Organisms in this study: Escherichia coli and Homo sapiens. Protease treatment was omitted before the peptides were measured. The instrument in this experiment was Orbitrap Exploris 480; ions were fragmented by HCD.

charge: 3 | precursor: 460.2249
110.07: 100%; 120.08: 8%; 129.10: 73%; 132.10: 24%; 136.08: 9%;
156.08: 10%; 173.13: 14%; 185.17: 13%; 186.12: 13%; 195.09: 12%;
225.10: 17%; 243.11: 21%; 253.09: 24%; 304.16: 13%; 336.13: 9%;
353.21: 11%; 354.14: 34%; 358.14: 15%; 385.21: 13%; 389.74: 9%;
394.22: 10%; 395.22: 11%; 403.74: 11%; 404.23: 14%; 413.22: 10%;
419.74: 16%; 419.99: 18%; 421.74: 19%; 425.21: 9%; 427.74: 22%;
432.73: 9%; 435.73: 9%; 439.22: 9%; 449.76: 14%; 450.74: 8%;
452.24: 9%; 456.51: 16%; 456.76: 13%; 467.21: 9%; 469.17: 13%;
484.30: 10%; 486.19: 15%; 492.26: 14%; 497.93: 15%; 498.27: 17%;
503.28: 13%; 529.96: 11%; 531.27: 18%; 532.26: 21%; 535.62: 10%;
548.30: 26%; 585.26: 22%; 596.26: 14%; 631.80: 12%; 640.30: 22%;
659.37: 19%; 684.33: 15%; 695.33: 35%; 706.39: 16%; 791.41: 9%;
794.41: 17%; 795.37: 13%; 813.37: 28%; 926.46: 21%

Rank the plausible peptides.
VTDHIEVVQDHS (confident, 99%)

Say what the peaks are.
243.11: y2
358.14: y3
486.19: y4
585.26: y5
684.33: y6
813.37: y7
926.46: y8
532.26: y9^2
640.30: y11^2
695.33: b6
794.41: b7
225.10: y2-18
469.17: y4-17
795.37: y7-18
173.13: a2
336.13: int(TDH-18)
354.14: int(TDH)
110.07: imm. H

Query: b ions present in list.
b6 and b7.

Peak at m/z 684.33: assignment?
m/z 684.33 is y6: the last 6 residues (VVQDHS), charge 1+.